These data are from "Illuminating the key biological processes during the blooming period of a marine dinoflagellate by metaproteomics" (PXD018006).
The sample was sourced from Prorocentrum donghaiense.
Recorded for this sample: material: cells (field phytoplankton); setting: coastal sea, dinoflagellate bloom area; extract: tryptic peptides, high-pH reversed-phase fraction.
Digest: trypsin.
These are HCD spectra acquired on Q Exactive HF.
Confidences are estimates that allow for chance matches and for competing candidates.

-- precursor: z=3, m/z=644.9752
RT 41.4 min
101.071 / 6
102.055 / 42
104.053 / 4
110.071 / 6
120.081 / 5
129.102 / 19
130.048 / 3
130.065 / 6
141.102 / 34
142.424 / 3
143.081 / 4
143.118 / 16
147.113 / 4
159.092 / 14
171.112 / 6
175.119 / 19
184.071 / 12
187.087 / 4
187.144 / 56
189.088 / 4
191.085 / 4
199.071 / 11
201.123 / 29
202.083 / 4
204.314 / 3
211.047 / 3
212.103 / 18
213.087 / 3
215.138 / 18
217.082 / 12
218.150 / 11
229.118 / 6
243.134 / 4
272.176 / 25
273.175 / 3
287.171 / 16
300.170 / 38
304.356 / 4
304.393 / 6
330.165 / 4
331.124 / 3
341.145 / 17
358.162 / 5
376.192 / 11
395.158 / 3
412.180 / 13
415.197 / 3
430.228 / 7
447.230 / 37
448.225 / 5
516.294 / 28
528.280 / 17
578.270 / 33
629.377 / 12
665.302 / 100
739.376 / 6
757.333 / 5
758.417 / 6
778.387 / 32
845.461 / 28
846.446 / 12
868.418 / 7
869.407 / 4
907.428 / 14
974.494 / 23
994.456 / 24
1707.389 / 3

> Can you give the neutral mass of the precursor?
It is 1931.904 Da, since (m/z − 1.00728) × 3 gives that value.

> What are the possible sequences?
#1 IWLDPNEASEISMANSR [near certain]

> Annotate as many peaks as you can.
102.055 = immonium E; 104.053 = immonium M; 159.092 = immonium W; 175.119 = y1; 189.088 = internal-SE-CO; 199.071 = internal-SE-H2O; 201.123 = internal-IS; 212.103 = internal-PN; 213.087 = internal-DP; 215.138 = internal-EI-CO; 217.082 = internal-SE; 229.118 = internal-LD; 243.134 = internal-EI; 272.176 = a2; 300.170 = b2; 330.165 = internal-SEI; 341.145 = internal-PNE; 376.192 = y3; 412.180 = internal-PNEA; 415.197 = internal-WLD; 447.230 = y4; 528.280 = b4; 578.270 = y5; 665.302 = y6; 739.376 = b6; 778.387 = y7; 868.418 = b7; 907.428 = y8; 994.456 = y9
Probable co-eluting peptide: GSGLESELPMLR, charge 2, m/z 644.83; its peaks: 202.083 = b3; 516.294 = y4; 629.377 = y5; 758.417 = y6; 974.494 = y8